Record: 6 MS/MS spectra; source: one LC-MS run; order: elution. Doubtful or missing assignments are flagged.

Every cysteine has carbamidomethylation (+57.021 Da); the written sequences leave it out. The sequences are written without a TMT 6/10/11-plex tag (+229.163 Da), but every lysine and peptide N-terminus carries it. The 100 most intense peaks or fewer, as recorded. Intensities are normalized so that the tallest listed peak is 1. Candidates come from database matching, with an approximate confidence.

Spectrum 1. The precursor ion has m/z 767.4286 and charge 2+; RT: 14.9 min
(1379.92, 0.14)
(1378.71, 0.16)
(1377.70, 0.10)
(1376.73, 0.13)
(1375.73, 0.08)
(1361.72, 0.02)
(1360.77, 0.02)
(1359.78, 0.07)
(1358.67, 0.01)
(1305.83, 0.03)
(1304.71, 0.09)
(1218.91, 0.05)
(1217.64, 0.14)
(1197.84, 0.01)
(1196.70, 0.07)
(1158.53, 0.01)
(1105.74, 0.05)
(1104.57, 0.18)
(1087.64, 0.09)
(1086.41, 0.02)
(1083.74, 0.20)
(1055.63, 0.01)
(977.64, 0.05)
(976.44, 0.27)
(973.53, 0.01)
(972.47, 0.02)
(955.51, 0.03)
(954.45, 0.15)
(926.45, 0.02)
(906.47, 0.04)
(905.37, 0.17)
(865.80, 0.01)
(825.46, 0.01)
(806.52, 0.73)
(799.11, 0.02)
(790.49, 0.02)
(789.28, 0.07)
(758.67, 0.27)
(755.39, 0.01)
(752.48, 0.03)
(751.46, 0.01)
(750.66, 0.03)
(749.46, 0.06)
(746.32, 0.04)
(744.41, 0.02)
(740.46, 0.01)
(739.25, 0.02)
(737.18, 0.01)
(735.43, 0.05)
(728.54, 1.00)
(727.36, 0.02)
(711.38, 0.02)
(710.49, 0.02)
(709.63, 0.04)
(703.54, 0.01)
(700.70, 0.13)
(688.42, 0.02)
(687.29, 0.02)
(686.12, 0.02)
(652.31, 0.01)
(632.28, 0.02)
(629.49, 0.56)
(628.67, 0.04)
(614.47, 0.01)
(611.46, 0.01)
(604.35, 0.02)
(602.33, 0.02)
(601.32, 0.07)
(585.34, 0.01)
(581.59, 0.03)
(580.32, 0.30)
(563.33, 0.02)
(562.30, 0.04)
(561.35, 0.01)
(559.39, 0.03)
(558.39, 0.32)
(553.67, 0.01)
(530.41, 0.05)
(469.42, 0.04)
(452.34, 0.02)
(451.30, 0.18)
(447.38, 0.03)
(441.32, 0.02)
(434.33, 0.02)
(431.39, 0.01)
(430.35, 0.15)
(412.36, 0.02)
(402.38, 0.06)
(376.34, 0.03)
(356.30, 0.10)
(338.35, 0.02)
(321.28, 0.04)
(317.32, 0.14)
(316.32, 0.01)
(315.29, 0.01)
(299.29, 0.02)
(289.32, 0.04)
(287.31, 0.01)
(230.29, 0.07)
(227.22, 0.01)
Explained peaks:
338.35 y2
451.30 y3
580.32 y4
806.52 y6
905.37 y7
976.44 y8
1104.57 y9
1217.64 y10
317.32 b1
430.35 b2
558.39 b3
629.49 b4
728.54 b5
954.45 b7
1083.74 b8
1196.70 b9
1359.78 b10
321.28 y2-NH3
562.30 y4-H2O
1087.64 y9-NH3
412.36 b2-H2O
289.32 a1
402.38 a2
530.41 a3
601.32 a4
758.67 prec-H2O++
431.39 b2 M+1
452.34 y3 M+1
559.39 b3 M+1
906.47 y7 M+1
955.51 b7 M+1
1105.74 y9 M+1
1197.84 b9 M+1
1360.77 b10 M+1
Matches:
1. SLQAVPEEIYR	0.99
Modified residues: only the fixed ones; Theoretical neutral mass: 1532.8401 Da; Intensity explained: 71%; Protein match: Protein scribble homolog (SCRIB, Q14160); Termini: one end was not made by the enzyme

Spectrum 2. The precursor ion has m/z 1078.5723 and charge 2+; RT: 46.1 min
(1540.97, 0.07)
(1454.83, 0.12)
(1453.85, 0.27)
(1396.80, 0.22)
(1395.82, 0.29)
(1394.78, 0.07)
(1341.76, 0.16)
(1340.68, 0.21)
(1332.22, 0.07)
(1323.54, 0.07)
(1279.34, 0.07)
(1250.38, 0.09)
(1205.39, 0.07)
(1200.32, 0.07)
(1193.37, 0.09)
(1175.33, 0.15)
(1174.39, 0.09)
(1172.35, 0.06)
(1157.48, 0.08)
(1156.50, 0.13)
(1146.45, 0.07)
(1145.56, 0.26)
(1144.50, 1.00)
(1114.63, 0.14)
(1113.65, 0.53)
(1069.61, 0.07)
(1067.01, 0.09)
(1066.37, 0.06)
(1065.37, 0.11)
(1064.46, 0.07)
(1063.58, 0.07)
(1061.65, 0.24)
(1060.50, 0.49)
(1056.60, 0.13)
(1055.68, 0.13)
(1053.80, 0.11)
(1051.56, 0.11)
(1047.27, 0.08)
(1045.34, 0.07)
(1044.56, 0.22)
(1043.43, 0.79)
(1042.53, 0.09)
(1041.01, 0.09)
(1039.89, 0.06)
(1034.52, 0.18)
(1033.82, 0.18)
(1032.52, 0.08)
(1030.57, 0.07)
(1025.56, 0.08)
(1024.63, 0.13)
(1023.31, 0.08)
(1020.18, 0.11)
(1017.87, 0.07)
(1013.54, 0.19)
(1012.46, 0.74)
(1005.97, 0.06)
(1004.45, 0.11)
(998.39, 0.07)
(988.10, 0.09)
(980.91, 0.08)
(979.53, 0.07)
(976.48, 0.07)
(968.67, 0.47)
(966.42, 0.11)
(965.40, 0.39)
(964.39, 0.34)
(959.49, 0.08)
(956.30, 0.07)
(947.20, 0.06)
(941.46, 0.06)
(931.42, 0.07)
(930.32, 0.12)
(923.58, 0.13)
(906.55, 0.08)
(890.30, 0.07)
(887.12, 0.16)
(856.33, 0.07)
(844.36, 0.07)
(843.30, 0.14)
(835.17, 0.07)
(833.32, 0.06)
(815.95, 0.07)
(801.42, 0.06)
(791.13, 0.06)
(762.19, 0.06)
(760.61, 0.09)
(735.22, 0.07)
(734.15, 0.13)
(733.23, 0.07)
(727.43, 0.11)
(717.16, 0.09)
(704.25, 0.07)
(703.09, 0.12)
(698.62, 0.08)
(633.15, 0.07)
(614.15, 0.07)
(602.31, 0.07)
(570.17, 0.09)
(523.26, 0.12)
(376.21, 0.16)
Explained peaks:
703.09 y6
1012.46 y9
1113.65 y10
801.42 b5
930.32 b6
1043.43 b7
1144.50 b8
1340.68 b10
1453.85 b11
1540.97 b12
1323.54 b10-NH3
1069.61 prec-H2O++
704.25 y6 M+1
931.42 b6 M+1
1013.54 y9 M+1
1044.56 b7 M+1
1114.63 y10 M+1
1145.56 b8 M+1
1341.76 b10 M+1
1454.83 b11 M+1
Matches:
1. EQVTNEITPVLSYSYLA	0.60

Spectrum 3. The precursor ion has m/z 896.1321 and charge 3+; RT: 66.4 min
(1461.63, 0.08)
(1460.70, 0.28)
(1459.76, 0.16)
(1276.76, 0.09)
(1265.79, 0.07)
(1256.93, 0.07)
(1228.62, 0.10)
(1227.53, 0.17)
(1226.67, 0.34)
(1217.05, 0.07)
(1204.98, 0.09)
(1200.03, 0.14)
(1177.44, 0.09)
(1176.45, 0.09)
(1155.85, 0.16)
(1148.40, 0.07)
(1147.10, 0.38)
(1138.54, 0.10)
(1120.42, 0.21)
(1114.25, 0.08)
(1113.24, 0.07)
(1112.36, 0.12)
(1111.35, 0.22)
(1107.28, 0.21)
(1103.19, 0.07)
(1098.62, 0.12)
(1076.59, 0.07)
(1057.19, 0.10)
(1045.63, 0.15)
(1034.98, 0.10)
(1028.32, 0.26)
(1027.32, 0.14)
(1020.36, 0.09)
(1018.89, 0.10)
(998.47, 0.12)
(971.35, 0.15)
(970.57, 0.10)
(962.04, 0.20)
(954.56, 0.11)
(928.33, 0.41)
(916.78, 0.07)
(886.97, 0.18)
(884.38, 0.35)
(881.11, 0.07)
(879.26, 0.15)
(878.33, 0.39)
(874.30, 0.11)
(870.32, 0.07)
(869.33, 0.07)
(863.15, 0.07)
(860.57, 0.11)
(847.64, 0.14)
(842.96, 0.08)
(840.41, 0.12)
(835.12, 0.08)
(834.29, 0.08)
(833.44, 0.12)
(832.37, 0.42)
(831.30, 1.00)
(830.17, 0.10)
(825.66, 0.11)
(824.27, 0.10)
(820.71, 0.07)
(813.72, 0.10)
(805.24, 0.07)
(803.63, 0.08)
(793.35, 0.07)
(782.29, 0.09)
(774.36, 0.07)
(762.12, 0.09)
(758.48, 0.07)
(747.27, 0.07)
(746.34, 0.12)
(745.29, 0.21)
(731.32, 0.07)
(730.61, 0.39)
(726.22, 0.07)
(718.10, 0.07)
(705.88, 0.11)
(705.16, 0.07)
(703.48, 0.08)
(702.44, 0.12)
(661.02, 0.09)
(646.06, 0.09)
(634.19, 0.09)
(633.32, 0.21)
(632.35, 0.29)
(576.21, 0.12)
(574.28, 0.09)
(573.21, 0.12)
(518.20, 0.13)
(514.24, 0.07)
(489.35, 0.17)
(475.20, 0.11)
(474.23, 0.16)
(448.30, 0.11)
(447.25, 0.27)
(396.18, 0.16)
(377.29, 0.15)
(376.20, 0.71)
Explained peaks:
474.23 y3
573.21 y4
702.44 y5
1045.63 y8
1176.45 y9
1459.76 y12
730.61 y12++
830.17 y14++
831.30 b6
1098.62 b9
1226.67 b10
705.88 b12++
878.33 b15++
1057.19 b18++
869.33 b15-H2O++
928.33 b7 or y16++
832.37 b6 M+1
1177.44 y9 M+1
1227.53 b10 M+1
Matches:
1. QSSEGIPVAQPSVMDDIEVWLR via the M+1 peak	0.99
Modified residues: only the fixed ones; Theoretical neutral mass: 2684.3683 Da; Intensity explained: 30%; Protein match: TOM1-like protein 2 (TOM1L2, Q6ZVM7)

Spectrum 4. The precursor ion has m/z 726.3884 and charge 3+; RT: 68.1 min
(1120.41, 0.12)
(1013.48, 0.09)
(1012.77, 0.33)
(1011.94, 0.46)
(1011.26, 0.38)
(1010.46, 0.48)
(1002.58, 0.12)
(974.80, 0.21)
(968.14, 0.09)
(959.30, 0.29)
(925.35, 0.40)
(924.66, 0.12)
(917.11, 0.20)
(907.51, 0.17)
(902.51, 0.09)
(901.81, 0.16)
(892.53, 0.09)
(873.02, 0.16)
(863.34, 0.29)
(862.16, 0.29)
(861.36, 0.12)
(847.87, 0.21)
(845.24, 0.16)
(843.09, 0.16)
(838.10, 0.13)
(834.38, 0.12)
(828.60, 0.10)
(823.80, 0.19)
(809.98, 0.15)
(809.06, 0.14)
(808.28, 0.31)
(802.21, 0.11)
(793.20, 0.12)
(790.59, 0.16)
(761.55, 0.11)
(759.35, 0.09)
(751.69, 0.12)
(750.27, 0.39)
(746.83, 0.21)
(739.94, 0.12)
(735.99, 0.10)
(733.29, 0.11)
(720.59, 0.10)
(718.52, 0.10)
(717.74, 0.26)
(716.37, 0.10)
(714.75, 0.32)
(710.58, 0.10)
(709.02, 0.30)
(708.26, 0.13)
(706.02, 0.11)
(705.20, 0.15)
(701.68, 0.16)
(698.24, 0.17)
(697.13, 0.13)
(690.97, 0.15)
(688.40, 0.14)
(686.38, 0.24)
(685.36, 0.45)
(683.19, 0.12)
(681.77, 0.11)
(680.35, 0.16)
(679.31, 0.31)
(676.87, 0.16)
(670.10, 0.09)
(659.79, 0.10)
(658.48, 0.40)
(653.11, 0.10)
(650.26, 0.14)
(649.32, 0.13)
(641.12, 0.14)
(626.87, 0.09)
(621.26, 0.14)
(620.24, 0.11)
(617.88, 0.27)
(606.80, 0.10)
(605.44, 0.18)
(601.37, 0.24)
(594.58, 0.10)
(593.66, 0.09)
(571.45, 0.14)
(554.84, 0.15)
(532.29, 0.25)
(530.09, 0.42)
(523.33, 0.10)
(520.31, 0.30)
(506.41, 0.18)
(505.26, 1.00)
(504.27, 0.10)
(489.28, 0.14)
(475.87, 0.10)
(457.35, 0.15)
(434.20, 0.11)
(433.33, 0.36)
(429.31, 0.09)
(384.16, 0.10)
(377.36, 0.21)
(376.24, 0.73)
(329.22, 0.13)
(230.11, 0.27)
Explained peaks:
376.24 y1
433.33 y2
532.29 y3
679.31 y4
808.28 y5
959.30 y6
530.09 y7++
658.48 y9++
925.35 y13++
329.22 b1
620.24 b3
733.29 b4
685.36 b9++
750.27 b10++
873.02 b12++
377.36 y1 M+1
434.20 y2 M+1
680.35 y4 M+1
Matches:
1. VQYLEQEVEEFVGK with a sodium ion in place of a proton (+21.982 Da) (unlocalised)	0.90
Protein match: BAG family molecular chaperone regulator 4 (BAG4, O95429)

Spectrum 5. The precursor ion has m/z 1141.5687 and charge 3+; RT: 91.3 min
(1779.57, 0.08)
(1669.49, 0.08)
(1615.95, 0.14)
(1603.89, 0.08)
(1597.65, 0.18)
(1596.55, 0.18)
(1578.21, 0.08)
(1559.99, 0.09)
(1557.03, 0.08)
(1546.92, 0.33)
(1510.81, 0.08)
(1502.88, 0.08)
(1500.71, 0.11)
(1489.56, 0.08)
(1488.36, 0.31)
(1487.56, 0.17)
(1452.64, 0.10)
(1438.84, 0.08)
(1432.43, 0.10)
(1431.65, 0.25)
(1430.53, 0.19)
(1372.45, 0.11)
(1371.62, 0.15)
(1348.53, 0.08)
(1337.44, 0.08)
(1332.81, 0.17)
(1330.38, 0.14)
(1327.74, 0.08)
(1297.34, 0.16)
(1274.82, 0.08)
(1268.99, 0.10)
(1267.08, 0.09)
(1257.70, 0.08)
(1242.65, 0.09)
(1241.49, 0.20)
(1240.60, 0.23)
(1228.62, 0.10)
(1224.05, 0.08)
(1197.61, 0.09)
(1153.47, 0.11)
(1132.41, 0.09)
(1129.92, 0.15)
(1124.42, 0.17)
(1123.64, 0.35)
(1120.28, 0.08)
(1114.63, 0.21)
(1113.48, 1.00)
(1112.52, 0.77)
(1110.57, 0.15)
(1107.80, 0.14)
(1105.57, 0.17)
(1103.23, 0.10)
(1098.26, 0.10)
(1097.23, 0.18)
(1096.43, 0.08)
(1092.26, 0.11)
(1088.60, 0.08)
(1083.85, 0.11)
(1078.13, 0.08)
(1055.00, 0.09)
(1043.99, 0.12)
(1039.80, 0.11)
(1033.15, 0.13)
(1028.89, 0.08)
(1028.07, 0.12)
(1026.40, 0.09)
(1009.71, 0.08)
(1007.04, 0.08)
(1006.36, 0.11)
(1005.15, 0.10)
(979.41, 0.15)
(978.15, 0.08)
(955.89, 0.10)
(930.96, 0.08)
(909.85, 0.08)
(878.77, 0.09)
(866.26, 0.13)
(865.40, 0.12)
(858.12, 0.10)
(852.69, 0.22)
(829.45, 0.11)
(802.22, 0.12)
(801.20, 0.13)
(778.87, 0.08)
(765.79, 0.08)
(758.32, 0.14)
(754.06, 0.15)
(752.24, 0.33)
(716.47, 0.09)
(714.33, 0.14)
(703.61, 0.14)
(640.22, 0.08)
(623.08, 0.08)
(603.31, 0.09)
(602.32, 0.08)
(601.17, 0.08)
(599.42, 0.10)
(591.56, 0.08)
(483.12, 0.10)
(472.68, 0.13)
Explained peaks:
758.32 y7
829.45 y8
1112.52 y10
1240.60 y11
1371.62 y12
1078.13 y19++
601.17 b3
714.33 b4
1430.53 b10
1487.56 b11
1026.40 b16++
1332.81 b21++
1241.49 y11 M+1
1372.45 y12 M+1
Matches:
1. GQWLSGFFDYGSFSEIMQPWAQTVVVGR via the M+1 peak	0.75
2. GQ(deam)WLSGFFDYGSFSEIMQPWAQTVVVGR	0.10
The 1 Da shift has two readings: isotope or deamidation.
Protein match: Acetyl-CoA carboxylase 1 (ACACA, Q13085)

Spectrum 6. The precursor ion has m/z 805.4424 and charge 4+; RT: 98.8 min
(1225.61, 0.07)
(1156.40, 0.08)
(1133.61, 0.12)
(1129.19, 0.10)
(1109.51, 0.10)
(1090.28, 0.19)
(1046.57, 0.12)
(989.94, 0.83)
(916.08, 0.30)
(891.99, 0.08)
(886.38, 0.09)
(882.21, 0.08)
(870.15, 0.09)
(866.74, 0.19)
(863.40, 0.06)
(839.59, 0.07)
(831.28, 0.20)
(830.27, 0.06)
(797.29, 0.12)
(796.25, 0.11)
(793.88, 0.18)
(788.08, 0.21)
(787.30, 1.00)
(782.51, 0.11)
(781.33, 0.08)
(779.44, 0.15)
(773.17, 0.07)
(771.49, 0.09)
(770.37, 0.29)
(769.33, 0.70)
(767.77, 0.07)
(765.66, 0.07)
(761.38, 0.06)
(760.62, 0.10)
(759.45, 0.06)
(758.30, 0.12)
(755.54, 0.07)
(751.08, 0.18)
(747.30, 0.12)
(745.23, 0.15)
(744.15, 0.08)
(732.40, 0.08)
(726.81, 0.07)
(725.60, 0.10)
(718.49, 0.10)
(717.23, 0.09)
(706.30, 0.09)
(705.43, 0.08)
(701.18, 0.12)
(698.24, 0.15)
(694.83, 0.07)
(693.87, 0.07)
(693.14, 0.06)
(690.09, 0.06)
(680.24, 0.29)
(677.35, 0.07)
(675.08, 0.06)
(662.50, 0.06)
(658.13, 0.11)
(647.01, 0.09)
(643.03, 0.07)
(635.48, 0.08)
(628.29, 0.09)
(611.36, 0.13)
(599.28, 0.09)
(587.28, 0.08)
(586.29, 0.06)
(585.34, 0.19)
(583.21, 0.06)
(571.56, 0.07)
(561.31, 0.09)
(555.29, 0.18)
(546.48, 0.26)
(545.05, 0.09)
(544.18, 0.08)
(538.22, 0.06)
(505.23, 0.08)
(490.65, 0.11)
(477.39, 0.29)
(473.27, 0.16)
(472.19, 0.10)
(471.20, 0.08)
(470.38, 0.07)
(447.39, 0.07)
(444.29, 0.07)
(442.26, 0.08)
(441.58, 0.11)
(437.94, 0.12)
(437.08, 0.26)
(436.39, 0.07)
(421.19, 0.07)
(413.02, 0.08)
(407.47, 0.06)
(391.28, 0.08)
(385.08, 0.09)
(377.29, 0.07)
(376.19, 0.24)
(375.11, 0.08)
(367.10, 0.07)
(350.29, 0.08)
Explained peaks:
376.19 y3
505.23 y4
781.33 y6
831.28 y13++
989.94 y16++
1090.28 y18++
1133.61 y19++
1225.61 y21++
472.19 b2
585.34 b3
769.33 b5
779.44 b13++
444.29 a2
698.24 b4 or y17+++
1046.57 y8 or y17++
377.29 y3 M+1
586.29 b3 M+1
770.37 b5 M+1
Matches:
1. NQLLAIASSLFVAFQLRAQHFQ(deam)ENSR	0.65
2. NQLLAIASSLFVAFQLRAQHFQENSR via the M+1 peak	0.10
3. NQLLAIASSLFVAFQLRAQ(deam)HFQENSR	0.05

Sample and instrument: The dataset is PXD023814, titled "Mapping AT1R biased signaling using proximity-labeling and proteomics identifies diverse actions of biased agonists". Source organism: Homo sapiens. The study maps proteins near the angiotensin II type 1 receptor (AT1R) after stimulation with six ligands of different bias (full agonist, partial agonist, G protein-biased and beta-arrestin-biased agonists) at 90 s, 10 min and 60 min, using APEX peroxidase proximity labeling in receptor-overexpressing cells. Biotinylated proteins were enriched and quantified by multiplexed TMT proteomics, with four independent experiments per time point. Recorded for this sample: material: cells (streptavidin-enriched proximity-labeled proteins); genotype: doxycycline-inducible AT1R-APEX overexpression; extract: biotin-streptavidin enrichment; method: TMT multiplexed labeling, Orbitrap. Proteolytic enzyme: trypsin. Dissociation method: CID. Fragments were measured at unit resolution, so match them within 0.5 m/z.